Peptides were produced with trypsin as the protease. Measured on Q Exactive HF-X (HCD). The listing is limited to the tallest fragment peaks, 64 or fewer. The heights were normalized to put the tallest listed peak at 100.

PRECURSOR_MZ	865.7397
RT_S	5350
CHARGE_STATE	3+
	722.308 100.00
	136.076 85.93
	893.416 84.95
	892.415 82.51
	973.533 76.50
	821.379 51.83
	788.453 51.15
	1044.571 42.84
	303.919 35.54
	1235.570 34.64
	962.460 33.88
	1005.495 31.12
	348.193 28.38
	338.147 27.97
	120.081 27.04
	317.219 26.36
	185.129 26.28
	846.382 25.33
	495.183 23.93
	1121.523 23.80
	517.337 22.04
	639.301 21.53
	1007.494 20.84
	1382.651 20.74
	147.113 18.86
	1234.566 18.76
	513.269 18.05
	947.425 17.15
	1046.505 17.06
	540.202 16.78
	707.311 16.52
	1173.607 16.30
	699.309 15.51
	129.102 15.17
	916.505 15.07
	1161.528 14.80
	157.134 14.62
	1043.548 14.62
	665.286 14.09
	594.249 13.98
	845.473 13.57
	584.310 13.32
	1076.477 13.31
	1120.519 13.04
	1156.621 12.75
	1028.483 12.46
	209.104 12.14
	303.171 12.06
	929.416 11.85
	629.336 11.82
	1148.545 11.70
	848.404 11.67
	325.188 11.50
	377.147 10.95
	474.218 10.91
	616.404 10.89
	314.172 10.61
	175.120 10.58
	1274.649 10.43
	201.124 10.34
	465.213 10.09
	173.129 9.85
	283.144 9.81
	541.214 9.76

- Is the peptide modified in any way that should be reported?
  Yes, modified as follows: carbamidomethylation on C11.

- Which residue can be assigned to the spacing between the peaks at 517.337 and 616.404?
  The spacing of 99.067 matches valine (V), whose residue mass is 99.068.

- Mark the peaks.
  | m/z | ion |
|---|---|
| 120.08 | immonium F |
| 129.10 | y(1)-H2O |
| 136.08 | immonium Y |
| 147.11 | y(1) |
| 209.10 | b(2) |
| 317.22 | y(3) |
| 338.15 | b(3) |
| 348.19 | internal-FTV |
| 465.21 | b(8)-H2O++ |
| 474.22 | b(8)++ |
| 517.34 | y(5) |
| 616.40 | y(6) |
| 699.31 | b(6) |
| 788.45 | y(8) |
| 846.38 | b(7) |
| 916.51 | y(9) |
| 929.42 | b(8)-H2O |
| 947.43 | b(8) |
| 973.53 | y(10) |
| 1028.48 | b(9)-H2O |
| 1044.57 | y(11) |
| 1046.51 | b(9) |
| 1120.52 | y(21)-H2O++ |
| 1161.53 | b(10) |
| 1173.61 | y(12) |
| 1274.65 | y(13) |

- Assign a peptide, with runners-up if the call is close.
  AHEPTYFTVDC[Carbamidomethyl]TEAGQGDVSIGIK
Assignment confidence: very high